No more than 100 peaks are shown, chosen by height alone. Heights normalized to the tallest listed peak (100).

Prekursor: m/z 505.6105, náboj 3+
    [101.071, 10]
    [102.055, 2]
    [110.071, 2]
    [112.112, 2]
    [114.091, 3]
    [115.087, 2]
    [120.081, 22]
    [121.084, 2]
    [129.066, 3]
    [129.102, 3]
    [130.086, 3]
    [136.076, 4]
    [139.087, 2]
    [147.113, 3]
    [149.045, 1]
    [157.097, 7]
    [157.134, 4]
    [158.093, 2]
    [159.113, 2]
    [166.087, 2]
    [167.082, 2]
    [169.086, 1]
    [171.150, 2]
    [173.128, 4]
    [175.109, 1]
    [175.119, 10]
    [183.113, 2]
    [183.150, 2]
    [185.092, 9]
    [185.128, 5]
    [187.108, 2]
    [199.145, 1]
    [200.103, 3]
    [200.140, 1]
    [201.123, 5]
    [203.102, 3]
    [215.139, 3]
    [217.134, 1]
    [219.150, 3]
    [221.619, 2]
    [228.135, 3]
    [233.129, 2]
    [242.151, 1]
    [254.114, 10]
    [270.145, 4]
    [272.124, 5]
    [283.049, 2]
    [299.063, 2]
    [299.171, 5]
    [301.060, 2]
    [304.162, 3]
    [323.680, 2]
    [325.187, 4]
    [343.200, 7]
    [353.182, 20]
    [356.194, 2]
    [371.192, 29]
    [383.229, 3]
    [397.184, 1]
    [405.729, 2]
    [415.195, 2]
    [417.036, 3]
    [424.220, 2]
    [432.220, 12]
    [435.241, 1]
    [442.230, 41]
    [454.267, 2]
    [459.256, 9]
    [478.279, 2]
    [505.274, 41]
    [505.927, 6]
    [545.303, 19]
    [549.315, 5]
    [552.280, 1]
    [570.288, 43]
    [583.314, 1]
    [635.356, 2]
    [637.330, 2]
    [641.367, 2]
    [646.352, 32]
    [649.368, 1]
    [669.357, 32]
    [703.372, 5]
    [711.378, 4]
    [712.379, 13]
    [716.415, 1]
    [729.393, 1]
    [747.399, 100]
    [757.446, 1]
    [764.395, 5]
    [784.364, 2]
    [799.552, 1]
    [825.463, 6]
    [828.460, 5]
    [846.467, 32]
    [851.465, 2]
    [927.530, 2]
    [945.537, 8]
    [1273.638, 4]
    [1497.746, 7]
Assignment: [Delta:H(2)C(2)]-ASSVAQVVTTLQER [90%]
Modified residues: an acetaldehyde adduct on the N-terminus
Monoisotopic mass: 1513.8100 Da
Precursor mass error: -0.2 ppm
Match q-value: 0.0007
Identified fragments:
y1	175.119
y2	304.162
y3	432.220
y4	545.303
y5	646.352
y5²⁺	323.680
y6	747.399
y7	846.467
y8	945.537
b2	185.092
b3	272.124
b4	371.192
b5	442.230
b6	570.288
b7	669.357
y1-NH3	158.093
y3-NH3	415.195
y6-H2O	729.393
y7-H2O	828.460
y8-H2O	927.530
b2-H2O	167.082
b3-H2O	254.114
b4-H2O	353.182
b5-H2O	424.220
b6-H2O	552.280
b9-H2O	851.465
a2	157.097
a4	343.200
SV-CO internal	159.113
VV-CO internal	171.150
VT-CO internal	173.128
TT-CO internal	175.109
VT-H2O internal	183.113
SV internal	187.108
VV internal	199.145
AQ internal	200.103
QV-CO internal	200.140
VT internal	201.123
TT internal	203.102
TL internal	215.139
QV internal	228.135
LQ internal	242.151
VAQ internal	299.171
Q immonium	101.071
E immonium	102.055

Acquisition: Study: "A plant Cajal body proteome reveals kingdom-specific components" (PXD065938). The biological source of the sample is Nicotiana benthamiana. Conditions of this sample: material: leaf nuclear fractions and isolated Cajal bodies; extract: fluorescence-activated sorted nuclei and particles, crosslink reversed; method: label-free, Orbitrap Exploris 480, top20 HCD; pooled peak list. Protease: trypsin. These are deconvoluted peaks, so an ion of higher charge, the precursor included, can appear at its 1+ m/z.